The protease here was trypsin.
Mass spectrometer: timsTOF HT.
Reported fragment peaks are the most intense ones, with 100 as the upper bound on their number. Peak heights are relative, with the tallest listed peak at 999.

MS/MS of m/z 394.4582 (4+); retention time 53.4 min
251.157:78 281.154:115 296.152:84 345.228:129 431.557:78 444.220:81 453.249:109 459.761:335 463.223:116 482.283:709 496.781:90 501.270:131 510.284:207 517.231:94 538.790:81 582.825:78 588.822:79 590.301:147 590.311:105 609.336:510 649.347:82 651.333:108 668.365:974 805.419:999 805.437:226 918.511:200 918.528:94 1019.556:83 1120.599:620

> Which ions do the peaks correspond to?
m/z 345.228: y3 +GIR
m/z 482.283: y4 +H
m/z 668.365: y5 +W
m/z 805.419: y6 +H
m/z 918.511: y7 +I
m/z 459.761: y7++
m/z 1019.556: y8 +T
m/z 510.284: y8++
m/z 1120.599: y9 +T
m/z 609.336: y10++ +P
m/z 651.333: y5-NH3
m/z 501.270: y8-H2O++
m/z 453.249: int(TTIH)

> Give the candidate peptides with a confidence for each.
LDEPTTIHWHGIR
Posterior probability: 0.99

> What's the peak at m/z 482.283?
That peak, m/z 482.283, is y4: the last 4 residues (HGIR), charge 1+.

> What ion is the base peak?
Ion: y6. m/z: 805.419. Corresponds to the last 6 residues (HWHGIR), charge 1+.

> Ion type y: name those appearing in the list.
y3, y4, y5, y6, y7, y8, y9 and y10.

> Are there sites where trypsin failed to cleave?
Missed cleavages: none.